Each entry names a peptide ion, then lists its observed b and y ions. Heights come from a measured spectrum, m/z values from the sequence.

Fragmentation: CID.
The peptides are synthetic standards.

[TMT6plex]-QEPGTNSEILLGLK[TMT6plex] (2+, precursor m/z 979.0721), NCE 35
376.276   0.143 "y1"
489.360   0.143 "y2"
742.393   0.179 "b5"
856.436   1.000 "b6"
943.468   0.024 "b7"
1101.708   0.214 "y8"
1215.751   0.167 "y9"
1411.763   0.024 "b11"
1468.785   0.060 "b12"
1581.869   0.095 "b13"
1599.916   0.012 "y13"

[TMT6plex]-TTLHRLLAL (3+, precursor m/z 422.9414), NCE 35
132.102   0.040 "y1"
203.139   0.050 "y2"
341.708   0.030 "b4^2"
361.737   0.090 "y6^2"
432.266   0.040 "b2"
476.301   0.100 "b6^2"
532.843   0.320 "b7^2"
545.350   0.060 "b3"
568.361   1.000 "b8^2"
585.408   0.050 "y5"
722.467   0.030 "y6"

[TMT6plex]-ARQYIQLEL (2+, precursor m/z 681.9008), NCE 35
374.229   0.020 "y3"
431.261   0.040 "b5^2"
457.308   0.010 "b2"
495.290   0.290 "b6^2"
502.287   0.010 "y4"
551.832   0.350 "b7^2"
585.367   0.010 "b3"
616.353   1.000 "b8^2"
748.430   0.030 "b4"
861.514   0.090 "b5"
989.573   0.110 "b6"
1102.657   0.050 "b7"

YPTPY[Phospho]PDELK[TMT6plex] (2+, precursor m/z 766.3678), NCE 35
261.123   0.010 "b2"
362.171   0.070 "b3"
376.276   0.460 "y1"
415.745   0.040 "y5^2"
459.224   0.030 "b4"
489.360   0.180 "y2"
537.260   0.060 "y6^2"
585.786   1.000 "y7^2"
618.402   0.260 "y3"
636.310   0.530 "y8^2"
684.836   0.130 "y9^2"
702.253   0.320 "b5"
733.429   0.200 "y4"
799.306   0.020 "b6"
830.482   0.440 "y5"
914.333   0.100 "b7"
1043.376   0.170 "b8"
1073.512   0.080 "y6"
1156.460   0.170 "b9"
1170.565   0.120 "y7"
1271.612   0.080 "y8"

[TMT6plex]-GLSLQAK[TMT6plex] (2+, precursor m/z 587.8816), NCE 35
287.192   0.210 "b1"
344.731   0.030 "y4^2"
376.276   1.000 "y1"
388.247   0.080 "y5^2"
400.276   0.470 "b2"
444.789   0.060 "y6^2"
447.313   0.400 "y2"
487.308   0.490 "b3"
575.371   0.420 "y3"
600.392   0.260 "b4"
688.456   0.340 "y4"
728.450   0.490 "b5"
775.488   0.650 "y5"
799.488   0.270 "b6"
888.572   0.170 "y6"

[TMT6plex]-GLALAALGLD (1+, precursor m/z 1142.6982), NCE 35
400.276   0.080 "b2"
471.313   0.240 "b3"
584.397   0.380 "b4"
655.434   0.570 "b5"
726.471   1.000 "b6"
839.555   0.790 "b7"
896.577   0.860 "b8"
1009.661   0.740 "b9"

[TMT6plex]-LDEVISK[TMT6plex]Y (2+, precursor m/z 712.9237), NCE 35
343.254   0.200 "b1"
458.281   1.000 "b2"
539.339   0.160 "y2"
587.324   0.650 "b3"
622.387   0.950 "b7^2"
626.371   0.590 "y3"
686.392   0.510 "b4"
739.455   0.510 "y4"
799.476   0.450 "b5"
838.524   0.510 "y5"
886.508   0.130 "b6"
967.566   0.960 "y6"
1082.593   0.570 "y7"